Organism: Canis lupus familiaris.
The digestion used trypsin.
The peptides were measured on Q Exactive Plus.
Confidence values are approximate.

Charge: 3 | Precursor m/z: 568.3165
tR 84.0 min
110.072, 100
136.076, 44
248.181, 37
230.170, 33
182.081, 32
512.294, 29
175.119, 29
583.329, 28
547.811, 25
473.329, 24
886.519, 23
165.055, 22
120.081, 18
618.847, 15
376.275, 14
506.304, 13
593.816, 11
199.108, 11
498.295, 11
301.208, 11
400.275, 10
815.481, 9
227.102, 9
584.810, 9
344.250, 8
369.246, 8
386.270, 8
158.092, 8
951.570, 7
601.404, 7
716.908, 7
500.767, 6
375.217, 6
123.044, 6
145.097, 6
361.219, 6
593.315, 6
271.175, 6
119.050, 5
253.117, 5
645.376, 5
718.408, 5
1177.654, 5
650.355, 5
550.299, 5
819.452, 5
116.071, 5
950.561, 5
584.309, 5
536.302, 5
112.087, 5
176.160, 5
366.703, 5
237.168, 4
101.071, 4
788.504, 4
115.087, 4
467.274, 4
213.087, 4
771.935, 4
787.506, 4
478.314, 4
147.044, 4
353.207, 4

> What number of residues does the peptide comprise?
16 residues.

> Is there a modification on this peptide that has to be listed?
Yes. Modification(s): a TMT 6/10/11-plex tag on the N-terminus.

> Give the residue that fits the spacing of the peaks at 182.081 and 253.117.
The gap comes to 71.036. The residue that fits is alanine (A), residue mass 71.037.

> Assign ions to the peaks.
182.081 y1 | 253.117 y2 | 301.208 b1 | 645.376 b5 | 815.481 b7 | 886.519 b8 | 512.294 b9++ | 547.811 b10++ | 583.329 b11++ | 618.847 b12++ | 716.908 b14-H2O++ | 110.072 H immonium | 136.076 Y immonium | 230.170 tag ion

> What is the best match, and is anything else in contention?
* [+229.1629]-ASVGTLGAHAAAITAY, probability 98%